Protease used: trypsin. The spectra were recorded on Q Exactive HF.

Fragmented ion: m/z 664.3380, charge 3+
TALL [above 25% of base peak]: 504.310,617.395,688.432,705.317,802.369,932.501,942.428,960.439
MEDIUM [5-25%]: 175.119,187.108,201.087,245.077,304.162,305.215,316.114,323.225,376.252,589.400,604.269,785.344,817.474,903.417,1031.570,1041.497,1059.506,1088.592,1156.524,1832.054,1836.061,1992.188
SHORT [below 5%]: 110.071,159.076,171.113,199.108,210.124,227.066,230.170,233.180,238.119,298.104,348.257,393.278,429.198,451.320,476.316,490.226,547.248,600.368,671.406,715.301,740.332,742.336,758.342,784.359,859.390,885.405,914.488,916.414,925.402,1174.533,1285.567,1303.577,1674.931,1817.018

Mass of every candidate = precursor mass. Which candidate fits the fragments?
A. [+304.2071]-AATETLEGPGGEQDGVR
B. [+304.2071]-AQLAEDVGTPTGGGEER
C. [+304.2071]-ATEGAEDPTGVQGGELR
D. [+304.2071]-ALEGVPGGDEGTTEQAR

Which one? B, [+304.2071]-AQLAEDVGTPTGGGEER.

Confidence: firm
Labelled peaks: 159.076 [int GT]; 171.113 [int TP-CO]; 175.119 [y1]; 199.108 [int TP]; 201.087 [int AE]; 227.066 [int ED-H2O]; 245.077 [int ED]; 298.104 [int AED-H2O]; 304.162 [y2]; 305.215 [whole tag]; 316.114 [int AED]; 348.257 [a1]; 376.252 [b1]; 429.198 [int LAED]; 476.316 [a2]; 490.226 [y4]; 504.310 [b2]; 547.248 [y5]; 589.400 [a3]; 600.368 [b3-NH3]; 604.269 [y6]; 617.395 [b3]; 671.406 [b4-NH3]; 688.432 [b4]; 705.317 [y7]; 784.359 [y8-H2O]; 785.344 [y8-NH3]; 802.369 [y8]; 817.474 [b5]; 885.405 [y9-H2O]; 903.417 [y9]; 914.488 [b6-H2O]; 932.501 [b6]; 942.428 [y10-H2O]; 960.439 [y10]; 1031.570 [b7]; 1041.497 [y11-H2O]; 1059.506 [y11]; 1088.592 [b8]; 1156.524 [y12-H2O]; 1174.533 [y12]; 1285.567 [y13-H2O]; 1303.577 [y13]